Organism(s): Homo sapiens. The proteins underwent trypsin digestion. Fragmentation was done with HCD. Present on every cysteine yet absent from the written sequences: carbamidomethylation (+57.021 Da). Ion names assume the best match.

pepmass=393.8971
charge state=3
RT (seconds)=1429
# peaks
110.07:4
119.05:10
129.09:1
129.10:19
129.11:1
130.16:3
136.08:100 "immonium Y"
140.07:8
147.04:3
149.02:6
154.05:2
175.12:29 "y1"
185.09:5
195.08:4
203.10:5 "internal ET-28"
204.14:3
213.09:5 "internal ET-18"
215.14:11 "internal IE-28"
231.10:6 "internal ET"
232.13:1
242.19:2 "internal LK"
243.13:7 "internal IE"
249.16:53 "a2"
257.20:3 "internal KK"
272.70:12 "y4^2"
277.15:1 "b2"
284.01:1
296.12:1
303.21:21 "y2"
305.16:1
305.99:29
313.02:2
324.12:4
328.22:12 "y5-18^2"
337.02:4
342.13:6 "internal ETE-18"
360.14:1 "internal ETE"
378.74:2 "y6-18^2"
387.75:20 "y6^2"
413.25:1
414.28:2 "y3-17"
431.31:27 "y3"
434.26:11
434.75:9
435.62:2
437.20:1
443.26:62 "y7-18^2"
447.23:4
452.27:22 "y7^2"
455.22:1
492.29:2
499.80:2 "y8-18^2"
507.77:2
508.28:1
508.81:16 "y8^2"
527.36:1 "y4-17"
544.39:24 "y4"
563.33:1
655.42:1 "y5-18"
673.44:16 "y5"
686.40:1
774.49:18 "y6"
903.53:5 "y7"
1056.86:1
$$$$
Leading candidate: YIETELKKR - 0.99
Mods: none; Chemical formula: C53H90N14O16; Explained intensity: 77%; Backbone bonds with an ion: 8 of 8; Protein match: Splicing factor C9orf78 (C9orf78, Q9NZ63); Position in protein: 118-126; Species: Homo sapiens; Neutral mass: 1178.669 Da